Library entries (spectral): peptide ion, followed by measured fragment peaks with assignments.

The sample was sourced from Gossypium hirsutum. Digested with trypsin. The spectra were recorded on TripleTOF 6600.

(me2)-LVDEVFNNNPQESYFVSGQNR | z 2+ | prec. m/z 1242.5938
(273.113,9);
(328.194,12);
(372.173,13);
(372.180,9);
(457.262,15);
(471.243,9);
(474.241,33) = y4;
(474.255,13);
(485.243,11);
(485.251,9);
(485.264,33) = b4;
(485.279,15);
(539.312,11);
(556.336,13) = a5;
(561.247,13);
(561.260,41);
(561.276,61) = y5;
(584.335,11) = b5;
(660.330,10);
(660.340,21) = y6;
(660.350,16);
(660.361,20);
(731.394,9) = b6;
(807.390,12);
(807.401,36);
(807.414,14) = y7;
(807.422,12);
(807.442,12);
(959.465,11) = b8;
(970.480,10) = y8;
(970.507,17);
(1056.476,16) = y18-NH3^2;
(1056.488,14);
(1056.508,10) = b9-NH3;
(1056.546,10);
(1057.494,25);
(1057.509,20) = y9;
(1057.533,13);
(1057.553,15);
(1073.518,15) = b9;
(1073.537,9);
(1073.553,9);
(1186.547,16) = y10;
(1186.564,9);
(1293.674,23);
(1393.668,14) = y12-H2O;
(1393.717,9);
(1410.584,10);
(1411.624,40);
(1411.645,78);
(1411.663,100) = y12;
(1411.683,53);
(1411.698,61);
(1411.731,21);
(1757.804,10);
(1938.875,9);
(2448.069,16);
(2466.146,16);
(2466.163,33);
(2466.192,27);
(2466.223,9);
(2466.319,9);
(2483.149,27);
(2821.500,22)
Assignment confidence: strong

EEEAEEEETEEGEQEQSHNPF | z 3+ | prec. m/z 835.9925
(201.088,14) = int EA;
(203.098,35);
(231.095,14) = a2;
(241.082,30) = b2-H2O;
(252.119,11);
(259.095,22) = b2;
(263.139,53) = y2;
(342.130,13);
(360.138,17) = a3;
(370.126,66) = b3-H2O;
(441.163,31) = b4-H2O;
(471.168,11);
(485.225,12);
(514.256,15);
(570.203,12) = b5-H2O;
(582.209,12);
(588.231,17);
(601.272,27) = y5;
(701.233,13);
(707.271,12) = y12-NH3^2;
(717.275,12);
(729.327,24) = y6;
(775.272,16);
(783.364,13);
(804.304,22);
(813.337,12);
(822.319,14) = y14-NH3^2;
(846.327,31);
(858.370,22) = y7;
(880.401,13);
(951.394,15);
(957.322,22) = b8-H2O;
(969.420,30) = y8-NH3;
(975.350,30) = b8;
(986.450,20) = y8;
(1040.403,19);
(1050.923,11) = y18-H2O^2;
(1058.409,30);
(1076.382,16) = b9;
(1108.434,20);
(1150.412,17);
(1155.507,37);
(1162.455,10) = b20-NH3^2;
(1168.451,18);
(1172.502,69) = y10;
(1187.374,26);
(1206.448,10);
(1269.500,20);
(1284.506,10) = y11-NH3;
(1301.556,36) = y11;
(1334.452,14) = b11;
(1423.601,21);
(1430.596,14) = y12;
(1512.685,10);
(1531.698,10);
(1659.654,15);
(1882.772,11);
(1918.756,31) = y16;
(2029.760,26) = y17-H2O;
(2046.829,20);
(2128.784,12);
(2226.861,12);
(2228.830,28);
(2242.842,100)
Assignment confidence: very strong

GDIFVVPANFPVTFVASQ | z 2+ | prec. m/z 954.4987
(147.075,23) = y1;
(234.104,13);
(234.112,22) = y2;
(261.161,10);
(286.137,23) = b3;
(286.158,10);
(305.153,16) = y3;
(360.233,12) = int IFV;
(404.214,9) = y4;
(433.192,12);
(433.199,9);
(433.209,9) = b4;
(487.252,12);
(504.297,10);
(532.257,32);
(532.268,52);
(532.281,81) = b5;
(532.312,14);
(586.339,10);
(603.347,11);
(626.338,10) = int PANFPV;
(631.313,18);
(631.332,22);
(631.343,67) = b6;
(631.353,19);
(631.360,14);
(652.335,10) = y6;
(727.383,8);
(848.425,11);
(848.437,14);
(848.459,26) = y8;
(874.498,8);
(973.505,17);
(973.519,21);
(973.530,31);
(973.549,17);
(1027.566,8);
(1044.551,42);
(1044.565,12);
(1060.523,10);
(1060.562,8) = b10;
(1060.599,8);
(1072.608,10);
(1101.564,11);
(1109.573,8) = y10;
(1131.585,10);
(1131.626,8);
(1143.628,13);
(1230.650,9);
(1277.565,9);
(1277.582,9);
(1277.597,23);
(1277.607,21);
(1277.617,12);
(1277.637,100);
(1277.651,43) = y12;
(1277.665,75);
(1277.677,40);
(1277.690,58);
(1277.708,16);
(1277.720,28);
(1277.734,9);
(1376.678,9);
(1376.742,25) = y13
Assignment confidence: very strong